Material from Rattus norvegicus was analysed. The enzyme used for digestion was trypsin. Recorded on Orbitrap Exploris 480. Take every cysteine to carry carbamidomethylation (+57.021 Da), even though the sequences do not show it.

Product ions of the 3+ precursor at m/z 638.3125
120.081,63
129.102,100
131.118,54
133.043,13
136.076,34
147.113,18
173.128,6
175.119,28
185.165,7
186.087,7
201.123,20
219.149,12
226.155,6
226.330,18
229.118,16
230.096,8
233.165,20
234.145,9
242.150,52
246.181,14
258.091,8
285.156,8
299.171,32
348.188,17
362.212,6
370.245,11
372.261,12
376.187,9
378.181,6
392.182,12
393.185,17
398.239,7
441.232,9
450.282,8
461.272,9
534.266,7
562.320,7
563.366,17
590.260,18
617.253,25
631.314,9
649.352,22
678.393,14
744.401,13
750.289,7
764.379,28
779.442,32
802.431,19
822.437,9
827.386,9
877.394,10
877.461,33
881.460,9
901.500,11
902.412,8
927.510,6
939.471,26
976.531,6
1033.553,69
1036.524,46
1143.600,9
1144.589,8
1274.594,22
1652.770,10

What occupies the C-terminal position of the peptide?
Arginine [R].

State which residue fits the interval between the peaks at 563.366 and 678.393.
The gap amounts to 115.027; the matching residue is aspartate (D) at residue mass 115.027.

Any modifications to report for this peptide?
Modifications to report: none.

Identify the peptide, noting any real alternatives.
FLKGDGSGDPCTDLFKR
Match confidence: 0.99

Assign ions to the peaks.
120.081 [imm(F)], 133.043 [imm(C(cam))], 175.119 [y1], 233.165 [a2], 376.187 [int DLF], 450.282 [y3], 563.366 [y4], 678.393 [y5], 779.442 [y6], 939.471 [y7], 1036.524 [y8], 1652.770 [y15]
Likely co-fragmented peptide: LQGVLDSTLNSK, charge 2, m/z 637.85; its peaks: 147.113 [y1], 234.145 [y2], 242.150 [b2], 299.171 [b3], 348.188 [y3], 398.239 [b4], 461.272 [y4], 562.320 [y5], 649.352 [y6], 764.379 [y7], 877.461 [y8], 927.510 [b9], 976.531 [y9], 1033.553 [y10]